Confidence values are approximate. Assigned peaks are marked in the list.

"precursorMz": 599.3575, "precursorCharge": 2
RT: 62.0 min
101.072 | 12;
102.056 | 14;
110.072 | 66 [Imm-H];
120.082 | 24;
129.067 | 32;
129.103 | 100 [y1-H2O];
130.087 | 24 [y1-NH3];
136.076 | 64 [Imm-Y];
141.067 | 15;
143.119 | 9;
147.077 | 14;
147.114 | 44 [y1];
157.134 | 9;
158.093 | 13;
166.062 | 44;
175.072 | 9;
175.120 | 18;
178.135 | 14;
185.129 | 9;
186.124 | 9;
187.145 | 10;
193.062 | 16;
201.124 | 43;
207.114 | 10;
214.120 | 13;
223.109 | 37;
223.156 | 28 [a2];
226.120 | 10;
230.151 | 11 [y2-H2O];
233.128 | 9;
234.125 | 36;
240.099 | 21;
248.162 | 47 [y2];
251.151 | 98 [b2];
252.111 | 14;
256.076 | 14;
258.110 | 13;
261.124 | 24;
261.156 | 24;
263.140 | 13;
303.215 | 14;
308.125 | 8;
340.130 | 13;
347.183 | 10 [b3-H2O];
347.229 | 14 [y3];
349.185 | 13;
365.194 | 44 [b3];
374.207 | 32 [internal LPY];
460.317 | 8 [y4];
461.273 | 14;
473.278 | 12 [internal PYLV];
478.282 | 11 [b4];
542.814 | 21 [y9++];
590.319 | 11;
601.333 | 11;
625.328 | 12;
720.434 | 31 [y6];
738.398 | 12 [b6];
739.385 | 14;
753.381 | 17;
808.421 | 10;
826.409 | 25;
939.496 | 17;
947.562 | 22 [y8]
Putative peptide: LHNLPYLVTK
Est. probability: 99%
PTMs: none; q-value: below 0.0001; From protein: Large ribosomal subunit protein bL21m (CAALFM_C703000CA, A0A1D8PRA1); Residues: 59-68; Protein's organism: Candida albicans; Stretches of unproven order: P5-Y6

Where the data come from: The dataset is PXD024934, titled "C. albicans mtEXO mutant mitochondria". The sample was obtained from Candida albicans. Recorded for this sample: material: isolated mitochondria; extract: FASP trypsin digest. The proteins had been digested by trypsin. The peptide ions were fragmented by HCD; the mass spectrometer was LTQ Orbitrap Elite.